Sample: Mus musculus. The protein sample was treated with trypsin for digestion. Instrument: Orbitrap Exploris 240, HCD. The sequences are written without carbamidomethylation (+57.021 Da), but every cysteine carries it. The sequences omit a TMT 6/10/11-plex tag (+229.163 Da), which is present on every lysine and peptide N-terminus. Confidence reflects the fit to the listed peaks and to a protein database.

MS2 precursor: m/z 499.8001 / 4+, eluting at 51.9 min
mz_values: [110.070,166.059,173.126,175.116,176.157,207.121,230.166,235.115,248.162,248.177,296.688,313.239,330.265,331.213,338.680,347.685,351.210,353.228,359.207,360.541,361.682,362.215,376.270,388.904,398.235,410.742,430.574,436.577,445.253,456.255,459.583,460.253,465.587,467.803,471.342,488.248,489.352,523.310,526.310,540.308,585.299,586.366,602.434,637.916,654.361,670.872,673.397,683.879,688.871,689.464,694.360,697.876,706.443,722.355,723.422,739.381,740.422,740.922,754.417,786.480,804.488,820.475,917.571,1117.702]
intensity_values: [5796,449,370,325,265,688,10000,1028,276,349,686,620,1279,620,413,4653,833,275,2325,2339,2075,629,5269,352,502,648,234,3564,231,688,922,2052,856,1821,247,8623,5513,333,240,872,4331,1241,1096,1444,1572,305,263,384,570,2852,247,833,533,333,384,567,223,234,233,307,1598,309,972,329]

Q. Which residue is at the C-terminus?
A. That is lysine (K).

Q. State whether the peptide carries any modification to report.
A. No reportable modification.

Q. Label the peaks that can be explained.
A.
y(1): 376.270
y(2): 489.352
y(3): 602.434
y(4): 689.464
y(5): 804.488
y(6): 917.571
y(7)²⁺: 637.916
y(8)²⁺: 706.443
b(1): 359.207
b(2): 488.248
b(3): 585.299
b(4): 722.355
b(4)²⁺: 361.682
b(5)²⁺: 540.308
b(5)³⁺: 360.541
b(6)³⁺: 398.235
b(7)²⁺: 654.361
b(7)³⁺: 436.577
b(8)²⁺: 697.876
b(8)³⁺: 465.587
b(9)²⁺: 754.417
y(2)-H2O: 471.342
y(5)-H2O: 786.480
b(8)-H2O²⁺: 688.871
a(1): 331.213
a(2): 460.253
a(4): 694.360
PH-CO internal: 207.121
PH internal: 235.115
KLD internal: 586.366
KLDS internal: 673.397
HKLD internal: 723.422
PHKLD internal: 820.475
H immonium: 110.070
intact tag: 230.166

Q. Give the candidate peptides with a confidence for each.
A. EEPHKLDSLLK - confident

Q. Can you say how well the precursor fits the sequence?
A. From the calculated m/z, 499.8066, an error of -13.0 ppm follows.

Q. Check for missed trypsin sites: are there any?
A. The chain stayed uncut after K5, which makes 1.

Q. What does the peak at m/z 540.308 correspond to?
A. mz=540.308; ion=b(5)²⁺; description=the first 5 residues (EEPHK), charge 2+

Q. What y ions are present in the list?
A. y1, y2, y3, y4, y5, y6, y7 and y8.